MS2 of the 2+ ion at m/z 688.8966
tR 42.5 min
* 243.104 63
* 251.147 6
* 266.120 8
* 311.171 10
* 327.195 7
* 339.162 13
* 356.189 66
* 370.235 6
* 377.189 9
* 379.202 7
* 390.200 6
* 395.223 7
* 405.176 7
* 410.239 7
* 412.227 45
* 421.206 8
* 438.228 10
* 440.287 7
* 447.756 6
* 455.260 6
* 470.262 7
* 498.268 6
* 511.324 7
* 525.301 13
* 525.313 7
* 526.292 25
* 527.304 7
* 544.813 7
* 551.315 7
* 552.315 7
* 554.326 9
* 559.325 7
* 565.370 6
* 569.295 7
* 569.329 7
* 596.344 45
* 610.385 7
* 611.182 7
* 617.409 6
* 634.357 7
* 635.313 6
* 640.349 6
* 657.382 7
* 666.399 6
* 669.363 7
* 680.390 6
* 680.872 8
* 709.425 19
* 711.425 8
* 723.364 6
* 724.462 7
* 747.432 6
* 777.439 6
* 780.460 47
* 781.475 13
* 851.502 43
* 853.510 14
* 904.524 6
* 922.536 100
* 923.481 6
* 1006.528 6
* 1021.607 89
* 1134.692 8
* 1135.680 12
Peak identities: 412.227 y3 | 525.313 y4 | 596.344 y5 | 709.425 y6 | 780.460 y7 | 851.502 y8 | 922.536 y9 | 1021.607 y10 | 1134.692 y11 | 243.104 b2 | 356.189 b3 | 455.260 b4 | 526.292 b5 | 559.325 y11-NH3++ | 339.162 b3-NH3 | 438.228 b4-NH3 | 680.390 p-NH3++ | 251.147 internal LH | 266.120 internal HQ | 379.202 internal LHQ
Top candidate: NQLVAAALALHQK
Probability correct: 99%
Other possibilities: -
Modifications: none; Elemental formula: C61H105N19O17; Theoretical neutral mass: 1375.7936 Da; Precursor mass error: -10.8 ppm; Cleavages seen: 9 of 12; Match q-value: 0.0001; Observed mass: 1375.779 Da; Cleavage: one end was not made by the enzyme; Stretches of unproven order: N1-Q2, H11-K13

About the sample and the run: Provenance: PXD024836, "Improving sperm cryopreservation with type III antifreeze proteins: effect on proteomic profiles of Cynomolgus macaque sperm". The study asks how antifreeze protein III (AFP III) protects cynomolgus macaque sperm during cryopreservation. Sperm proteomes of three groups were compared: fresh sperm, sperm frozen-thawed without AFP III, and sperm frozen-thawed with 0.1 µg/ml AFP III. Conditions of this sample: organism: Macaca fascicularis; material: sperm. Protease used: trypsin. Data acquired on timsTOF Pro.